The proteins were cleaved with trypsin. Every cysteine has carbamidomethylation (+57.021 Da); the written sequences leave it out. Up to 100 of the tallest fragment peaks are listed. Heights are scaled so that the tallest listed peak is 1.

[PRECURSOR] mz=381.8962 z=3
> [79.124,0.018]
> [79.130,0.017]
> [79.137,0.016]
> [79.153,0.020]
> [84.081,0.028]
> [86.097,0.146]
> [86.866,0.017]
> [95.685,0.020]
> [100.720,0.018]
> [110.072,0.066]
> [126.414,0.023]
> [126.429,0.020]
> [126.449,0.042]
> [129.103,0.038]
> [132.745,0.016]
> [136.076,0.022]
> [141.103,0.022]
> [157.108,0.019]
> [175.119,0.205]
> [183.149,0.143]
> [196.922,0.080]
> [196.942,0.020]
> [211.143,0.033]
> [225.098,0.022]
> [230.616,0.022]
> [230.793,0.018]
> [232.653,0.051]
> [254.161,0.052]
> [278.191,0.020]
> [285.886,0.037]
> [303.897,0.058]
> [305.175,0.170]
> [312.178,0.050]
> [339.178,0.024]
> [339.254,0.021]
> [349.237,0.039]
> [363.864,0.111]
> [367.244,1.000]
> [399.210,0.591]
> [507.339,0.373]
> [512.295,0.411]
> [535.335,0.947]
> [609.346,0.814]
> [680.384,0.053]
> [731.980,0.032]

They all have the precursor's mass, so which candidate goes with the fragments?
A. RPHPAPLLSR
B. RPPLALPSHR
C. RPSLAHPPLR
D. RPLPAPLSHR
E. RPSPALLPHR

Option D, RPLPAPLSHR. The b and y ions that match come to 2 for A, 9 for B, 2 for C, 11 for D and 3 for E.

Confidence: confident, 99%
Fragment ions: {"86.097": "imm L/I", "110.072": "imm H", "157.108": "y1-H2O+", "175.119": "y1+", "183.149": "PL-CO internal", "211.143": "PL internal", "225.098": "SH internal", "232.653": "b4++", "254.161": "b2+", "305.175": "y5++", "312.178": "y2+", "339.254": "a3+", "349.237": "b3-H2O+", "367.244": "b3+", "399.210": "y3+", "507.339": "a5+", "512.295": "y4+", "535.335": "b5+", "609.346": "y5+", "680.384": "y6+"}